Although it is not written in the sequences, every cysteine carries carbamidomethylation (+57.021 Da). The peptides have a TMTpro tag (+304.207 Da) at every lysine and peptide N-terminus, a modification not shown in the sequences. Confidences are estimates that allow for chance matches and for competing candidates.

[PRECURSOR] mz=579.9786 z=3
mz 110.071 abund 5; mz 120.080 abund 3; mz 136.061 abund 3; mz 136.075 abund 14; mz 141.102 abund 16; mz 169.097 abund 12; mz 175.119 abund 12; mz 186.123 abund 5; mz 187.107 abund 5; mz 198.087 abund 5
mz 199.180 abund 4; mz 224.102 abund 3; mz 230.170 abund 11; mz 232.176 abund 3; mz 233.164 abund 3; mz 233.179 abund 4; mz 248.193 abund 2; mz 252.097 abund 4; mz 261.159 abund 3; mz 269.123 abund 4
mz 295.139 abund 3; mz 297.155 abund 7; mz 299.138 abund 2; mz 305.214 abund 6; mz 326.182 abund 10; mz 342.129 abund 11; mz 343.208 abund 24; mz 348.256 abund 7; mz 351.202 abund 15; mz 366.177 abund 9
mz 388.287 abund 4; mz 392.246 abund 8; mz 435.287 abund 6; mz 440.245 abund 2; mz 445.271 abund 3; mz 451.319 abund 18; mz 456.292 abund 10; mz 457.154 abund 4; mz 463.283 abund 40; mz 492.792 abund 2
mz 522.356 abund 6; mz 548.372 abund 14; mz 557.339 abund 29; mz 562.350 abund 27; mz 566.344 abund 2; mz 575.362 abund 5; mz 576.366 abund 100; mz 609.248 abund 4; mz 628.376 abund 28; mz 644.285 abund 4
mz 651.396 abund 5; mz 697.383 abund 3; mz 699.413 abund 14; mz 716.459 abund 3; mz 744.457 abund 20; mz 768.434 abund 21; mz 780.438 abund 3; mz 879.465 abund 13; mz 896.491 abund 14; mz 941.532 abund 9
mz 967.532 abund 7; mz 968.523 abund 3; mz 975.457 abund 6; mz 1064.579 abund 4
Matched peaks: 175.119 -> y1 +R; 343.208 -> y3 +PA; 456.292 -> y4 +L; 557.339 -> y5 +T; 628.376 -> y6 +A; 699.413 -> y7 +A; 392.246 -> b1 +S; 463.283 -> b2 +A; 576.366 -> b3 +L; 744.457 -> b5 +PA; 326.182 -> y3-NH3; 768.434 -> y8-H3PO4; 896.491 -> y9-H3PO4; 967.532 -> y10-H3PO4; 1064.579 -> y11-H3PO4; 445.271 -> b2-H2O; 941.532 -> b7-H3PO4; 435.287 -> a2; 548.372 -> a3; 716.459 -> a5; 141.102 -> internal PA-CO; 169.097 -> internal PA; 297.155 -> internal PAQ; 305.214 -> intact tag
Match: SALPAQS[+79.9663]AATLPAR [99%]
Modified residues: phosphorylation on S7
Chemical formula: C66[13C]7H126N19[15N]2O25P
Calculated mass: 1736.9147 Da
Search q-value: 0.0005
Species: Rattus norvegicus

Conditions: Origin (species): Rattus norvegicus. Experimental condition: material: hippocampus; time: aged (70 weeks old at start); extract: phosphopeptide enrichment; tmt mix: ethanol gavage and water gavage rats; fraction: 11. The enzyme used for digestion was trypsin. Data acquired on Q Exactive HF.